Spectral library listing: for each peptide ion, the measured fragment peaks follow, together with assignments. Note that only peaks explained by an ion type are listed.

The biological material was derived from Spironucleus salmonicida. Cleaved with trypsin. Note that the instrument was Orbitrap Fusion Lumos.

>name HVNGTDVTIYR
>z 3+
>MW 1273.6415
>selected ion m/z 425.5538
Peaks
723.344: 5% [b_7]
651.382: 16% [y_5]
633.371: 5% [y_5-18]
624.273: 49% [b_6]
606.263: 5% [b_6-18]
552.314: 100% [y_4]
509.247: 4% [b_5]
491.236: 5% [b_5-18]
451.267: 38% [y_3]
408.200: 5% [b_4]
338.183: 26% [y_2]
333.166: 10% [b_3-18]
321.156: 15% [y_2-17]
246.122: 4% [b_5-18^2]
237.135: 26% [b_2]
209.140: 18% [a_2]
175.119: 20% [y_1]
136.076: 5% [Y immonium]
Match probability: 0.99

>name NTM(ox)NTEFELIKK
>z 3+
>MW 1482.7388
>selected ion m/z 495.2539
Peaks
1103.604: 7% [y_9-18]
1007.575: 23% [y_8]
906.527: 28% [y_7]
888.518: 7% [y_7-18]
777.486: 87% [y_6]
689.256: 23% [b_6-18]
630.417: 65% [y_5]
612.406: 14% [y_5-18]
578.222: 15% [b_5]
561.197: 6% [b_5-17]
560.213: 23% [b_5-18]
552.307: 8% [y_9-18^2]
503.282: 6% [internal FELI]
501.375: 85% [y_4]
489.581: 7% [precursor-17^3]
489.250: 6% [precursor-18^3]
459.164: 7% [b_4-18]
444.761: 14% [y_7-18^2]
390.201: 34% [internal FEL]
389.248: 23% [y_6^2]
388.291: 52% [y_3]
363.133: 18% [b_3]
345.123: 13% [b_3-18]
306.707: 13% [y_5-18^2]
277.118: 47% [internal EF]
275.207: 90% [y_2]
262.085: 18% [internal M(ox)N]
257.196: 20% [y_2-18]
249.123: 14% [internal EF-28]
243.133: 7% [internal EL]
242.186: 25% [internal IK]
216.097: 26% [b_2]
188.103: 31% [a_2]
147.113: 34% [y_1]
130.086: 18% [y_1-17]
129.102: 100% [y_1-18]
120.081: 82% [F immonium]
Match probability: 0.99